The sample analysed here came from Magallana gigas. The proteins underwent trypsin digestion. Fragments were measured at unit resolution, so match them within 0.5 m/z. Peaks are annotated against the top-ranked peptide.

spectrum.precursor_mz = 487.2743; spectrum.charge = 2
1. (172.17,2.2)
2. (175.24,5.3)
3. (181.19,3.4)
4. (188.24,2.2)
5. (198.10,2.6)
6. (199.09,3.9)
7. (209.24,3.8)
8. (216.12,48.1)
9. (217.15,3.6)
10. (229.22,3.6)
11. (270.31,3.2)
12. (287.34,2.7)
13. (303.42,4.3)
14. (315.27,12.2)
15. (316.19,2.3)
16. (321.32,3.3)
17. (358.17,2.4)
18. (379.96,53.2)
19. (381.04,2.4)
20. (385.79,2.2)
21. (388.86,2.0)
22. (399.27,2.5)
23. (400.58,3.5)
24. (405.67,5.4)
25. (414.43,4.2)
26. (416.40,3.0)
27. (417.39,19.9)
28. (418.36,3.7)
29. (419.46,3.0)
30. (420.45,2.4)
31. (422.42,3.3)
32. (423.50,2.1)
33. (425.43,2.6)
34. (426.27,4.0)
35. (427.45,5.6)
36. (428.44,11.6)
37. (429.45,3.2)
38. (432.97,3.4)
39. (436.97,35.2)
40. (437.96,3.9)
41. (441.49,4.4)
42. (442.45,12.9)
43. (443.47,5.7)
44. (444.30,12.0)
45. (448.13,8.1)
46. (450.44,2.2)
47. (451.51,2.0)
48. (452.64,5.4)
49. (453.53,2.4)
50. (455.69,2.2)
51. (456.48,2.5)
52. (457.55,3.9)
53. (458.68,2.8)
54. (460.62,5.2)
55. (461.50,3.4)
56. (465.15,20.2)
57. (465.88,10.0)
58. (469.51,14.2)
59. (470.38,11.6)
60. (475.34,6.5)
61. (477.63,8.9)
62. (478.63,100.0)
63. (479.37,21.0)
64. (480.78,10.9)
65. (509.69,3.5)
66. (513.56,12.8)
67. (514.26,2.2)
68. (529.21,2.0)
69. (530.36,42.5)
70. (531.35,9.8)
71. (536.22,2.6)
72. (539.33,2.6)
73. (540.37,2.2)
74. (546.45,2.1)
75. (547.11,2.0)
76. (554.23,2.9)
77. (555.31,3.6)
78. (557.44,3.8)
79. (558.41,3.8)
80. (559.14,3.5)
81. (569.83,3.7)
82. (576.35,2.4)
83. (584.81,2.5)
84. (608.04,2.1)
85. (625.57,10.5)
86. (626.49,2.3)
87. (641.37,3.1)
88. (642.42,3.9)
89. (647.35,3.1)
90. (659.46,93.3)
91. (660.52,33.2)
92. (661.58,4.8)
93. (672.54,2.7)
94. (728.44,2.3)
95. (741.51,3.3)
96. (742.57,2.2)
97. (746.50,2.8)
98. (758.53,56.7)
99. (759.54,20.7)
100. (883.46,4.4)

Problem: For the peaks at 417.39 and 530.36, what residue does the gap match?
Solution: Observed 112.97, residue mass 113.08, matched to leucine or isoleucine (L/I).

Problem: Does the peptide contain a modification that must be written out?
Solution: No, there is none to report.

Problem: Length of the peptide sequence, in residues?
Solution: Residues: 8.

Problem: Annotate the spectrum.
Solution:
  175.24 y1
  417.39 y3
  530.36 y4
  659.46 y5
  758.53 y6
  379.96 y6²⁺
  436.97 y7²⁺
  216.12 b2
  315.27 b3
  444.30 b4
  557.44 b5
  399.27 y3-H2O
  642.42 y5-NH3
  741.51 y6-NH3
  199.09 b2-NH3
  426.27 b4-H2O
  539.33 b5-H2O
  188.24 a2
  478.63 p-H2O²⁺
  418.36 y3 M+1
  531.35 y4 M+1
  660.52 y5 M+1
  759.54 y6 M+1

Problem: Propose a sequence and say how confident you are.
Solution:
1. TNVEINKR - 99%

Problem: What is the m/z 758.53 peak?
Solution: You are looking at y6 at m/z 758.53, which corresponds to the last 6 residues (VEINKR), charge 1+.

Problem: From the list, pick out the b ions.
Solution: b2, b3, b4 and b5.

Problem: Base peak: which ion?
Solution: You are looking at p-H2O²⁺ at m/z 478.63, which corresponds to the whole peptide after loss of water.

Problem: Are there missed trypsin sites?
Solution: 1: after K7.